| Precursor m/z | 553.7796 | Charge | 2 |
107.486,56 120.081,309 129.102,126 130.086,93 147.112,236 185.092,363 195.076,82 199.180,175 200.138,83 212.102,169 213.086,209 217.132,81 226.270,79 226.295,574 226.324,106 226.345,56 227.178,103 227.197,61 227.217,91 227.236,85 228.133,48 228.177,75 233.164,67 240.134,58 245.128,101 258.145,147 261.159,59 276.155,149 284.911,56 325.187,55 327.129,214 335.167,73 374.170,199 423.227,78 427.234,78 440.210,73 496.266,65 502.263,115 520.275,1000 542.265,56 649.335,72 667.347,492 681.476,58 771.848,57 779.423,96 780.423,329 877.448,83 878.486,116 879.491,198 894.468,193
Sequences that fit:
#1 DPNLFPFEK	0.99
Modifications: none | Formula: C53H75N11O15 | Theoretical neutral mass: 1105.5444 Da | Precursor error: +0.2 ppm | Explained intensity: 70% | Bonds covered: 8 of 8 | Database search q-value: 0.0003 | Protein match: Large ribosomal subunit protein mL40 (MRPL40, Q9NQ50) | Position in protein: 165-173 | Species: Homo sapiens | Precursor neutral mass: 1105.545 Da | Stretches of unproven order: none
Peaks accounted for: immonium F (120.081), y_1-H2O (129.102), y_1-NH3 (130.086), y_1 (147.112), a_2 (185.092), b_2-H2O (195.076), int. NL-CO (200.138), int. PN (212.102), b_2 (213.086), int. FP-CO (217.132), int. NL (228.133), int. LF-CO (233.164), int. FP (245.128), y_2-H2O (258.145), int. LF (261.159), y_2 (276.155), int. PNL (325.187), b_3 (327.129), int. PFE (374.170), y_3 (423.227), b_4 (440.210), y_8 2+ (496.266), y_4-H2O (502.263), y_4 (520.275), y_5-H2O (649.335), y_5 (667.347), y_6 (780.423), y_7-NH3 (877.448), y_7 (894.468)

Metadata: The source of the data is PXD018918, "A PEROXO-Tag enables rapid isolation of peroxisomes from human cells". This one is from Homo sapiens. Sample conditions: strain: HEK293T; material: whole-cell lysate; extract: none (whole-cell digest); pool: Control-PEROXO and HA-PEROXO cells combined, high pH fractionated. Digestion protease: trypsin. Source instrument: Q Exactive HF-X.